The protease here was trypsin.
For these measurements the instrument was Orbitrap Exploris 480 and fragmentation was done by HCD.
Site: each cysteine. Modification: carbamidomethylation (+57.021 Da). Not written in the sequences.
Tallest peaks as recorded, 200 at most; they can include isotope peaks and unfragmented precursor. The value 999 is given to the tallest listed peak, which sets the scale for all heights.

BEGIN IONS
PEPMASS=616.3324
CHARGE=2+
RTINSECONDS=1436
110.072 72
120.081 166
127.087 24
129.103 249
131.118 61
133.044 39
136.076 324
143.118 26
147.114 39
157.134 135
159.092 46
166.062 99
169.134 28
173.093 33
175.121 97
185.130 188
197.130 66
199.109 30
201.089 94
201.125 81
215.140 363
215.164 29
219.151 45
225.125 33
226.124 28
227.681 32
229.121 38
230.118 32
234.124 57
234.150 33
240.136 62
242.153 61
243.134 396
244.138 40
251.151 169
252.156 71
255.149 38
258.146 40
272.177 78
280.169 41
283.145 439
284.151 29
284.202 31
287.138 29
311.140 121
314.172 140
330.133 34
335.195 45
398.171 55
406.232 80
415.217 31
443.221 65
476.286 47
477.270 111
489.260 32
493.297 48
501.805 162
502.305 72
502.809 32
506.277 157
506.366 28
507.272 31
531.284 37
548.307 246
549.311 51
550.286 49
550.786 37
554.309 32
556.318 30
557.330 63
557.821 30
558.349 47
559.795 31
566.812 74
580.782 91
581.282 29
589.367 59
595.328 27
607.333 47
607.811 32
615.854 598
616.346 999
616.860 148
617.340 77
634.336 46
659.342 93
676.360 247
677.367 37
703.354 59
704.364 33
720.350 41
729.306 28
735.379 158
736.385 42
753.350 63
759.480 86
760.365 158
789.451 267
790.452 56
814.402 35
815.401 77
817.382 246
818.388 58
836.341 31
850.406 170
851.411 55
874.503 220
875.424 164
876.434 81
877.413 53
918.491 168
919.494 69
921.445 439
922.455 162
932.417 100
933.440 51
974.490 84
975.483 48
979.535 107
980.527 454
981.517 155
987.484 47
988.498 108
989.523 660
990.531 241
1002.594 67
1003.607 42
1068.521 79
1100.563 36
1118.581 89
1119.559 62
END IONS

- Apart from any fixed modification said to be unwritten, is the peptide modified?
  No modifications to list.

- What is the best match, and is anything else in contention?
  LEAELQAAATSK (confident)

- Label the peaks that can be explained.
  147.114 → y1
234.150 → y2
335.195 → y3
406.232 → y4
477.270 → y5
548.307 → y6
676.360 → y7
789.451 → y8
918.491 → y9
989.523 → y10
1118.581 → y11
559.795 → y11(2+)
243.134 → b2
314.172 → b3
443.221 → b4
129.103 → y1-18
531.284 → y6-17
659.342 → y7-17
1100.563 → y11-18
225.125 → b2-18
980.527 → b10-18
1068.521 → b11-17
215.140 → a2
607.333 → parent-18(2+)
607.811 → parent-17(2+)
330.133 → EAE internal
244.138 → b2+i
549.311 → y6+i
677.367 → y7+i
790.452 → y8+i
919.494 → y9+i
990.531 → y10+i

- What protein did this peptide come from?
  Coiled-coil domain-containing protein 88B (CCDC88B, A6NC98), residues 923 to 934.

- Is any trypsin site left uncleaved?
  No.